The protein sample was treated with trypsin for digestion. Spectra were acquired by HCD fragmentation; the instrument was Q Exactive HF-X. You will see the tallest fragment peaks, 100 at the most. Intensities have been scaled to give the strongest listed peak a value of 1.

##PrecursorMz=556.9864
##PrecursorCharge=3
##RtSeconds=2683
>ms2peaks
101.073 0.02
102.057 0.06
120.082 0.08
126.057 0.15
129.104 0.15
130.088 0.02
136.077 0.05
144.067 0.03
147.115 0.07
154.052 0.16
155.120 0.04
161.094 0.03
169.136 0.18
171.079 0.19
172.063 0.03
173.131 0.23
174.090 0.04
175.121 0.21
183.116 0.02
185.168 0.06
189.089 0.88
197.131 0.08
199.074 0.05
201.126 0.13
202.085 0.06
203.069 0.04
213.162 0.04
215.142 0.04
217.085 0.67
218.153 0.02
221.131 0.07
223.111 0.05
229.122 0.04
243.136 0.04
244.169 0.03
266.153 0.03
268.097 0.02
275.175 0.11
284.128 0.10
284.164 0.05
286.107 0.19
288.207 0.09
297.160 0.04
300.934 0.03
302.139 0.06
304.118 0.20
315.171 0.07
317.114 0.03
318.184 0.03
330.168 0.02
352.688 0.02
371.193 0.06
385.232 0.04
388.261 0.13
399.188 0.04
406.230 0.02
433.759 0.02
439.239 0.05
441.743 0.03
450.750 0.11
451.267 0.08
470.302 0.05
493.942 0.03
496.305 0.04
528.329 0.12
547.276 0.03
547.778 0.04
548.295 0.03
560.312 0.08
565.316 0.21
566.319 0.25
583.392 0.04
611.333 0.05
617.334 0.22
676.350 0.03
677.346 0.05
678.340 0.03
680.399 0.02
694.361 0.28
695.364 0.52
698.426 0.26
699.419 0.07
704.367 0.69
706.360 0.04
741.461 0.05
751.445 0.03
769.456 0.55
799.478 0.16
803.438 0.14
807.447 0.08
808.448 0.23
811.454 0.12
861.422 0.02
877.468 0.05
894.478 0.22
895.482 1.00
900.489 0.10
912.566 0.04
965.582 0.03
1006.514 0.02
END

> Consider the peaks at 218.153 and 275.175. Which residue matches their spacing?
Here the gap is 57.022, a match for glycine (G) with its residue mass of 57.021.

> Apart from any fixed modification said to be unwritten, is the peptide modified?
The answer is no.

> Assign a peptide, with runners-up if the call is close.
  KIEVLDAPVSGGDLGAK | 99%

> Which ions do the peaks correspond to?
704.367 y8 | 769.456 b7 | 617.334 y7 | 129.104 y1-H2O | 803.438 y9 | 201.126 y2-NH3 | 388.261 y4 | 275.175 y3 | 450.750 y10^2 | 900.489 y10 | 284.128 internal DAP | 560.312 y6 | 147.115 y1 | 202.085 internal SGG | 102.057 immonium E | 741.461 a7 | 284.164 internal PVS | 470.302 b4 | 583.392 b5 | 385.232 b7^2 | 751.445 b7-H2O | 266.153 internal PVS-H2O | 317.114 internal SGGD | 441.743 y10-H2O^2 | 965.582 b9 | 130.088 y1-NH3 | 433.759 b8^2 | 218.153 y2 | 352.688 y8^2